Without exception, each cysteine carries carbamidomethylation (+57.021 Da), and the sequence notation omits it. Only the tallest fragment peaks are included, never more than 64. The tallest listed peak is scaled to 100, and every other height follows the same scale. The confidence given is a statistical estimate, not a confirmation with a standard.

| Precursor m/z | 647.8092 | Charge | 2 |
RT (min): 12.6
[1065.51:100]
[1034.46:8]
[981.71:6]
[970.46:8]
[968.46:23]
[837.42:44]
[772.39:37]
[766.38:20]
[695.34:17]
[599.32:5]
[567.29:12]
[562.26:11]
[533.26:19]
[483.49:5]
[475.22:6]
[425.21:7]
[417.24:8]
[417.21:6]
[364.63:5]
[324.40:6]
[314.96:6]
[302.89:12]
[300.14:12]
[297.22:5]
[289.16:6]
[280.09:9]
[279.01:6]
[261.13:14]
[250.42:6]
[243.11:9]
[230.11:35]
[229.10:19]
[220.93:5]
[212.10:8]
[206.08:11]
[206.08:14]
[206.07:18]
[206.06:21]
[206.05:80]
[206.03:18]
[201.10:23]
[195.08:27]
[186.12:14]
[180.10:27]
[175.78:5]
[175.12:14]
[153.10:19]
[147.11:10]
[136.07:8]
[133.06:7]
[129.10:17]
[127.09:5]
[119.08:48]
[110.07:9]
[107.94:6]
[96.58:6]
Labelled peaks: imm. Y (136.07) | y1 (175.12) | b2-H2O (212.10) | b2 (230.11) | internal-PMA (300.14) | y3 (425.21) | y10 2+ (533.26) | y5 (567.29) | y6 (695.34) | y7 (766.38) | y8 (837.42) | y9 (968.46) | y10 (1065.51)
Ranking:
- TQPMAAQAASYR, 0.99
Formula: C54H87N17O18S | Calculated monoisotopic mass: 1293.6136 Da | Precursor error: -7.5 ppm | Bond coverage: 8 of 11 | Species: Mus musculus | Precursor neutral mass: 1293.604 Da

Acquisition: Biological source: Mus musculus. The protease here was trypsin. The peptide ions were fragmented by HCD; the mass spectrometer was Q Exactive.